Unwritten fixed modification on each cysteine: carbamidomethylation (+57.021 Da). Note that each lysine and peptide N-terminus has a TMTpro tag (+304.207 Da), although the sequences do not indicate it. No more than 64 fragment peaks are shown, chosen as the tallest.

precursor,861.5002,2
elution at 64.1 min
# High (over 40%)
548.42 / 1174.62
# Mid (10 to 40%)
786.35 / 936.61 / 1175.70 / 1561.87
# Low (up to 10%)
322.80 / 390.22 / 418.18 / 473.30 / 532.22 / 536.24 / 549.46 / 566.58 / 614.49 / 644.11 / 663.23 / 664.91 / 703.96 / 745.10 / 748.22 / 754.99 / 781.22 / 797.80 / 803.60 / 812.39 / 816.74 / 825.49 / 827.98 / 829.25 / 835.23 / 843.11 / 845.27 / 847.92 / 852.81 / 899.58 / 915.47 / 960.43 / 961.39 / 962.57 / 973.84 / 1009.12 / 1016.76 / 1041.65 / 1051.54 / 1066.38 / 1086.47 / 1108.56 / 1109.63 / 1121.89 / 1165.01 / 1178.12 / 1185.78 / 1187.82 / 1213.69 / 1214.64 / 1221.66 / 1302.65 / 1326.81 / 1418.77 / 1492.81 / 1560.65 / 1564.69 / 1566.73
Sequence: PVIGDSSVDPK - confident, 99%
Elemental formula: C64[13C]14H130N14[15N]4O24 | Calculated monoisotopic mass: 1720.9856 Da | Mass error: +0.1 ppm | Backbone bonds with an ion: 6 of 10 | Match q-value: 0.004 | Protein match: 2-oxoadipate dehydrogenase complex component E1 (Dhtkd1, A2ATU0) | Position in protein: 791-801 | Precursor neutral mass: 1720.986 Da
Fragment matches: a(2) at 473.30; y(2) at 548.42; y(2) iso1 at 549.46; b(3) at 614.49; b(5) at 786.35; y(6) at 936.61; b(7) at 960.43; b(8)-H2O at 1041.65; y(7) at 1051.54; y(8) at 1108.56; y(8) iso1 at 1109.63; b(9) at 1174.62; b(9) iso1 at 1175.70; y(9) at 1221.66; y(10)-H2O at 1302.65

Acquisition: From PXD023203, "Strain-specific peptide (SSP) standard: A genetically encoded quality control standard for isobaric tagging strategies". This one is from Mus musculus. For digestion, trypsin was used. The instrument in this experiment was Orbitrap Eclipse; ions were fragmented by CID. Fragment masses are of low resolution, good to about 0.5 m/z.